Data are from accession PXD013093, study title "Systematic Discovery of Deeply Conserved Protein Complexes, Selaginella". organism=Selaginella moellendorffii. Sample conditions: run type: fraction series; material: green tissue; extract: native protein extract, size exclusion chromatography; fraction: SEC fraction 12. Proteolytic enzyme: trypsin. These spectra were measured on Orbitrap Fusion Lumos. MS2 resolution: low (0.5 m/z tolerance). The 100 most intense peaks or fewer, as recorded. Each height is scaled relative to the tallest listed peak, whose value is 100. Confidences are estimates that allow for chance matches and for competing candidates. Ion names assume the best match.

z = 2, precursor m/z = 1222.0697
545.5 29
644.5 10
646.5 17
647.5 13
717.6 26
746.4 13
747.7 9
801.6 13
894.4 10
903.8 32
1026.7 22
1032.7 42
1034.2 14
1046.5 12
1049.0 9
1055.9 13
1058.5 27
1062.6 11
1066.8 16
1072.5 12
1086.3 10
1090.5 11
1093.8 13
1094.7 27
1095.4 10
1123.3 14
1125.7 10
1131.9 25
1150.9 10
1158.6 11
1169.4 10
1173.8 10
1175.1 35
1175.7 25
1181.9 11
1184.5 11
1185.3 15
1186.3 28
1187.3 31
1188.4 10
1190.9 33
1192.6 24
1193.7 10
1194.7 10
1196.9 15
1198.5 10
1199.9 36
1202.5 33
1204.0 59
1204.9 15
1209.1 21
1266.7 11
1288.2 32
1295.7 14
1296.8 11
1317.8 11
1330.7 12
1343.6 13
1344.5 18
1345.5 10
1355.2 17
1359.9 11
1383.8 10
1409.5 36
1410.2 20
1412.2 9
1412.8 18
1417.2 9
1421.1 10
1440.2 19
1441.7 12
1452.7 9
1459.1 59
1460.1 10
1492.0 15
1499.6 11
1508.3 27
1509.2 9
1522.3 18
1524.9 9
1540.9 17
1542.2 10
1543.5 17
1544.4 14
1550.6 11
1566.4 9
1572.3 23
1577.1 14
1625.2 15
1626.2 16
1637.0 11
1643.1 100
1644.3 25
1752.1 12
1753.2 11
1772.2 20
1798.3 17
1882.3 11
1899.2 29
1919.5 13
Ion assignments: 545.5 (y4+); 644.5 (a5+); 646.5 (y5+); 717.6 (y6+); 801.6 (b6+); 903.8 (y7+); 1032.7 (y8+); 1131.9 (y9+); 1202.5 (y10+); 1330.7 (y11+); 1540.9 (b13+); 1643.1 (y14+); 1644.3 (y14+ isotope); 1772.2 (y15+); 1899.2 (b16+)
Rank 1: YVDFFEPNTQAVEWATPWSR
Assignment confidence: confident
Modified residues: none | Precursor error: -1.3 ppm | Matched intensity: 24% | Bond coverage: 10 of 19 | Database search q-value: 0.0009 | Residues the ladder does not order: Y1-F5, P7-T9, P17-R20